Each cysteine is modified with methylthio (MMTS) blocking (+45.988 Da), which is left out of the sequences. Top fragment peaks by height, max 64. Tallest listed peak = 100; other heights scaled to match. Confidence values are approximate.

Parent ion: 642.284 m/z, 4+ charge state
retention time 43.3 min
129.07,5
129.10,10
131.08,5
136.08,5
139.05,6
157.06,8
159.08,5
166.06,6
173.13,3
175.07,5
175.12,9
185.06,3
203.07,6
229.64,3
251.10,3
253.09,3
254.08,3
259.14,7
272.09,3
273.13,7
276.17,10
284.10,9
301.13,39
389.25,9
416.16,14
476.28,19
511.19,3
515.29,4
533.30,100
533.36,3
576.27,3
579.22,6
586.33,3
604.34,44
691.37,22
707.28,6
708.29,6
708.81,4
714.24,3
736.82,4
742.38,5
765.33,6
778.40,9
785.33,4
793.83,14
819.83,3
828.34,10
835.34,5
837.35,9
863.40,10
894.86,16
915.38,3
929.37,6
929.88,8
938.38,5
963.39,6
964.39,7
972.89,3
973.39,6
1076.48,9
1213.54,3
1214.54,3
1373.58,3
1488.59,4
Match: YHDYQQQLHSN(deam)GGGSDSSAGSITR
Est. probability: 95%
Other candidates: none found
Elemental formula: C105H156N34O42
Observed mass: 2565.107 Da
Residues whose order the peaks leave open: Y1-H2, S10-N11
What each peak is: y1+ 175.12, y2+ 276.17, y3+ 389.25, y4+ 476.28, y5+ 533.30, y6+ 604.34, y7+ 691.37, y8+ 778.40, y13++ 576.27, b2+ 301.13, b3+ 416.16, b4+ 579.22, b5+ 707.28, b6+ 835.34, b7+ 963.39, b8+ 1076.48, b9+ 1213.54, b12++ 736.82, b13++ 765.33, b14++ 793.83, b15++ 837.35, b16++ 894.86, b17++ 938.38, y2-NH3+ 259.14, y4-H2O++ 229.64, y5-H2O+ 515.29, y6-H2O+ 586.33, b14-NH3++ 785.33, b15-H2O++ 828.34, b17-H2O++ 929.37, b18-H2O++ 972.89, b18-NH3++ 973.39, a2+ 273.13, AG internal 129.07, SA-CO internal 131.08, SS-H2O internal 157.06, SA internal 159.08, SS internal 175.07, SN(deam)-H2O internal 185.06, SN(deam) internal 203.07, HD internal 253.09, immonium Y 136.08, b17-H2O++ M+1 929.88, b7+ M+1 964.39, b9+ M+1 1214.54

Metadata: Species sampled: Marchantia polymorpha. Proteolytic enzyme: trypsin. How were the spectra acquired? On Orbitrap Exploris 480, using HCD.